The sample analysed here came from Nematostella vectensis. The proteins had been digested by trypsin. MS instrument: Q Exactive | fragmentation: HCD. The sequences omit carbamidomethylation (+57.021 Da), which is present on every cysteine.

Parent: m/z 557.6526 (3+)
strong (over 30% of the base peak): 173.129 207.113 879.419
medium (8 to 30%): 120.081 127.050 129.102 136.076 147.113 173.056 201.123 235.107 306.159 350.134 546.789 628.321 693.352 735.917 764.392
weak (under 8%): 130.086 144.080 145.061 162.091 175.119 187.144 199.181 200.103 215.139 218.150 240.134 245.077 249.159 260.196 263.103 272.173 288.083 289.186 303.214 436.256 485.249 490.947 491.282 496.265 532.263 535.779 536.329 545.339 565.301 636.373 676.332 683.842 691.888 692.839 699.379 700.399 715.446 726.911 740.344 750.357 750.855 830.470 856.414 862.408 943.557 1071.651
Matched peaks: 175.119 is y1, 303.214 is y2, 545.339 is y4, 715.446 is y6, 830.470 is y7, 943.557 is y8, 1071.651 is y9, 536.329 is y9++, 636.373 is y11++, 700.399 is y12++, 735.917 is y13++, 490.947 is y13+++, 201.123 is b2, 691.888 is y12-NH3++, 726.911 is y13-H2O++, 173.129 is a2, 491.282 is y13+++ iso1
Proposed sequence: TVAQAEKLDGLLEKR
Certainty: 0.99
PTMs: none
Error: -0.2 ppm
Backbone bonds with an ion: 10 of 14
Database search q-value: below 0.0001
Protein's organism: Nematostella vectensis